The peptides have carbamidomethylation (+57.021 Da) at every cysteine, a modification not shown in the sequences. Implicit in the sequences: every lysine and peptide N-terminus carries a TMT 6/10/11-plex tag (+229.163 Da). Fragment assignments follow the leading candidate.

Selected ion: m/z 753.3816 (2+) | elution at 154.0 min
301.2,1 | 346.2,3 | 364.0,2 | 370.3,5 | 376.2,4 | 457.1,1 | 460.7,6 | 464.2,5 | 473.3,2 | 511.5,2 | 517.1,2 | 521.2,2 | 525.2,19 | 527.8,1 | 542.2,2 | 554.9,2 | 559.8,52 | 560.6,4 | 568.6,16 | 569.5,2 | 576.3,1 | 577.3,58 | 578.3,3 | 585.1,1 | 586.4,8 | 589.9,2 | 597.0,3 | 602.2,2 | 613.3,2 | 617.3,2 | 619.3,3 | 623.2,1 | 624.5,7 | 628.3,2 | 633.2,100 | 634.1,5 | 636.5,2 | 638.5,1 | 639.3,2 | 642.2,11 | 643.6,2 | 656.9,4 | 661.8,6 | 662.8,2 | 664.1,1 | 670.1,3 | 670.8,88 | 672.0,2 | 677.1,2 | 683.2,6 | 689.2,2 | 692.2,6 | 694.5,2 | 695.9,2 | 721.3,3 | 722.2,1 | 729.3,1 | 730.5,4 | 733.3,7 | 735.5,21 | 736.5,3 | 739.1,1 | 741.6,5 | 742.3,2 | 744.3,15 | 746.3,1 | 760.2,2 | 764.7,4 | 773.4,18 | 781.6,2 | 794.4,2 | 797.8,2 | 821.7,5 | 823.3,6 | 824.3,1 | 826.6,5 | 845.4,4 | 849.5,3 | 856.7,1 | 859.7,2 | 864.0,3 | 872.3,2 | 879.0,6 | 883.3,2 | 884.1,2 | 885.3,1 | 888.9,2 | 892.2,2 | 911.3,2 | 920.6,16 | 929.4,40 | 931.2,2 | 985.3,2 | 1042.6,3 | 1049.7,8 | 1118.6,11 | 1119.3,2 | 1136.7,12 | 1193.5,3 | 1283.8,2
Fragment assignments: 370.3 y3 | 586.4 y5 | 733.3 y6 | 929.4 y8 | 1042.6 y9 | 464.2 b2 | 577.3 b3 | 773.4 b5 | 920.6 b6 | 1049.7 b7 | 1136.7 b8 | 1118.6 b8-H2O | 744.3 prec-H2O^2+ | 578.3 b3 13C
Ranked matches:
* AYLPVM[+15.9949]ESFGF, 99%
PTMs: oxidation on M6; Formula: C69[13C]4H105N12[15N]O19S; Calculated monoisotopic mass: 1504.7475 Da; Mass error: +0.8 ppm; Share of listed intensity explained: 29%; Backbone bonds with an ion: 6 of 10; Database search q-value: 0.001; Precursor neutral mass: 1504.749 Da

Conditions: Sample species: Paratrimastix pyriformis. The sample: material: cells; tmt channels: differential centrifugation subcellular fractions (LOPIT). Cleaved with trypsin. The instrument was Orbitrap Fusion, and the fragmentation method was CID. Fragment masses are of low resolution, good to about 0.5 m/z.